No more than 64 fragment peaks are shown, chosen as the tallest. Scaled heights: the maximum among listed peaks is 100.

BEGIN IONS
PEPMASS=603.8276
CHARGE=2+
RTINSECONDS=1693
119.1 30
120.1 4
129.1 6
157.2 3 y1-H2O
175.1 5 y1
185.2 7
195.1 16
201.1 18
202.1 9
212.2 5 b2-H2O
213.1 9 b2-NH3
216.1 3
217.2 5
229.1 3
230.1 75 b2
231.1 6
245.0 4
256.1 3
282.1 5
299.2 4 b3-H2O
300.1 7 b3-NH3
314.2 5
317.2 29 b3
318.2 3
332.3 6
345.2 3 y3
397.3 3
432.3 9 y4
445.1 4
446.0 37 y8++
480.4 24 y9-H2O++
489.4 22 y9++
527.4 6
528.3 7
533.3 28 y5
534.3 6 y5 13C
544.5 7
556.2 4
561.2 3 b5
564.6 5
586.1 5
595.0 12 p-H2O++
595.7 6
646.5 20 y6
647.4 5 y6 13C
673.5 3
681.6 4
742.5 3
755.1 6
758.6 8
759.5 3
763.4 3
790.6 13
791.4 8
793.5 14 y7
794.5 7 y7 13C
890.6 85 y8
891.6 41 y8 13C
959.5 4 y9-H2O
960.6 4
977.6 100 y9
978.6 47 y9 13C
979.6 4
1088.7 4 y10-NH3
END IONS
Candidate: TQSPFITSGIR
Match confidence: very strong
Mods: none
Formula: C53H87N15O17
Precursor error: +0.2 ppm
Matched intensity: 72%
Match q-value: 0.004
Protein: Serine hydroxymethyltransferase (glyA, B8I2N8)
Residues: 350-360
Species: Ruminiclostridium cellulolyticum
Peptide ends: one end was not made by the enzyme

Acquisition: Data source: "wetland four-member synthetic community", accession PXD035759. Sample details: organism: Ruminiclostridium cellulolyticum + Desulfovibrio vulgaris + Methanospirillum hungatei + Methanosaeta concilii; strain: H10 + Hildenborough + JF-1 + GP6; material: cells (quad-culture cell pellet); medium: modified VM medium with 10 g/L cellulose. Cleaved with trypsin. MS/MS on LTQ Orbitrap Elite, fragmentation by HCD. Fragment m/z values are accurate only to about 0.5.